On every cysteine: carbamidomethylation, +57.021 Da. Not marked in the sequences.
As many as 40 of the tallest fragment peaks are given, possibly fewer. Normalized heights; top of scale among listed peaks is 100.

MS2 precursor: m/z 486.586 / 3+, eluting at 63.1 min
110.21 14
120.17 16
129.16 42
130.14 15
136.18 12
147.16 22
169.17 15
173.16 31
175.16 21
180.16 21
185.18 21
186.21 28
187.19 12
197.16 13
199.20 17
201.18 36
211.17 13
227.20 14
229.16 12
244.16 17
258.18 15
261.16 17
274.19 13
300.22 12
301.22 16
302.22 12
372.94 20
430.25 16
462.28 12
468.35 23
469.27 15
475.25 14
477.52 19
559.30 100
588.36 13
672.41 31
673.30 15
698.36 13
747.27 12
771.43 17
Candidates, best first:
1. IM[Oxidation]TDAIVHVWEK, 99%
Modifications: oxidation on M2
Elemental formula: C66H104N16O19S
Matched intensity: 17%
Cleavages seen: 4 of 11
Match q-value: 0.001
Neutral mass: 1456.736 Da
Fragment assignments:
110.21 Imm-H
129.16 y1-H2O
147.16 y1
258.18 y2-H2O
261.16 b2
462.28 y3
698.36 y5

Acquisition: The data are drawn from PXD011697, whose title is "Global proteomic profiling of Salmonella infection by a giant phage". Sample organism: Salmonella phage SPN3US. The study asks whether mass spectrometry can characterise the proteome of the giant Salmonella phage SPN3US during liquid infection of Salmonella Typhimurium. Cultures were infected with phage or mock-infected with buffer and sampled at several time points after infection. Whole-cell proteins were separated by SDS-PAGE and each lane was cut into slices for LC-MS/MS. Sample details: material: cells; medium: M9CA medium with glucose. Digestion of the proteins employed trypsin. The peptides were measured on Orbitrap Fusion Lumos. Fragment tolerance: 0.5 m/z.